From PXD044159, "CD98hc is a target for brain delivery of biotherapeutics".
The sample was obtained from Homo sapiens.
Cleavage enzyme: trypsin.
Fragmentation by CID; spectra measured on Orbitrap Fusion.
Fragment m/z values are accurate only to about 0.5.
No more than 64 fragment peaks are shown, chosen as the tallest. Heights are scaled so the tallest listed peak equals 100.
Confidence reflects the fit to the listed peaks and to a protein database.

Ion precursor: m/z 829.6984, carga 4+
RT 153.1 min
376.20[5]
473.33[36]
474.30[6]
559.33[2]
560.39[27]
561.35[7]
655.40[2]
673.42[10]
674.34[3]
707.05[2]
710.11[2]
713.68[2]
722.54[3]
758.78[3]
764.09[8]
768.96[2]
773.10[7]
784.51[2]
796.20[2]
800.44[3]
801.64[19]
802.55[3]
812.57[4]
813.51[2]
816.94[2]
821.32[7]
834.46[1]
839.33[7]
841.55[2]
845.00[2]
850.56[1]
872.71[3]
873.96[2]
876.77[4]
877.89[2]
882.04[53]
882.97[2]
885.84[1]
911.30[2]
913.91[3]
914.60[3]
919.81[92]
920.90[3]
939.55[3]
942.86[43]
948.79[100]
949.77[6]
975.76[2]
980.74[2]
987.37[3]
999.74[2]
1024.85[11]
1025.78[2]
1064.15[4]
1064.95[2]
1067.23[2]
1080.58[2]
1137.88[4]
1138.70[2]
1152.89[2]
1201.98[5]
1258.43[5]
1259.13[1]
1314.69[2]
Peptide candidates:
  (tmt)-FNHLGHIFTFTPQNNEFQLQLSPK(tmt) | very strong
Elemental formula: C149[13C]8H233N37[15N]2O40 | Theoretical neutral mass: 3314.7606 Da | Precursor error: +1.2 ppm | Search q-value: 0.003 | Protein: von Willebrand factor (VWF, P04275) | Protein positions: 2052-2075 | Taxon: Homo sapiens | Order taken from the database: F1-E16, F17-Q18, L19-Q20
Fragment annotation:
376.20[5] "y1"
473.33[36] "y2"
474.30[6] "n/a"
559.33[2] "n/a"
560.39[27] "y3"
561.35[7] "y3 isotope"
655.40[2] "n/a"
673.42[10] "y4"
674.34[3] "y4 isotope"
707.05[2] "n/a"
710.11[2] "n/a"
713.68[2] "n/a"
722.54[3] "n/a"
758.78[3] "n/a"
764.09[8] "n/a"
768.96[2] "n/a"
773.10[7] "n/a"
784.51[2] "y5-NH3"
796.20[2] "n/a"
800.44[3] "n/a"
801.64[19] "y5 or b18+++"
802.55[3] "n/a"
812.57[4] "n/a"
813.51[2] "n/a"
816.94[2] "n/a"
821.32[7] "n/a"
834.46[1] "n/a"
839.33[7] "n/a"
841.55[2] "n/a"
845.00[2] "n/a"
850.56[1] "n/a"
872.71[3] "n/a"
873.96[2] "n/a"
876.77[4] "n/a"
877.89[2] "n/a"
882.04[53] "b20+++"
882.97[2] "n/a"
885.84[1] "n/a"
911.30[2] "n/a"
913.91[3] "n/a"
914.60[3] "y6"
919.81[92] "b21+++"
920.90[3] "n/a"
939.55[3] "n/a"
942.86[43] "b14++ or y22+++"
948.79[100] "b22+++"
949.77[6] "n/a"
975.76[2] "n/a"
980.74[2] "n/a"
987.37[3] "n/a"
999.74[2] "n/a"
1024.85[11] "n/a"
1025.78[2] "n/a"
1064.15[4] "b16++"
1064.95[2] "n/a"
1067.23[2] "n/a"
1080.58[2] "n/a"
1137.88[4] "n/a"
1138.70[2] "n/a"
1152.89[2] "n/a"
1201.98[5] "n/a"
1258.43[5] "n/a"
1259.13[1] "n/a"
1314.69[2] "n/a"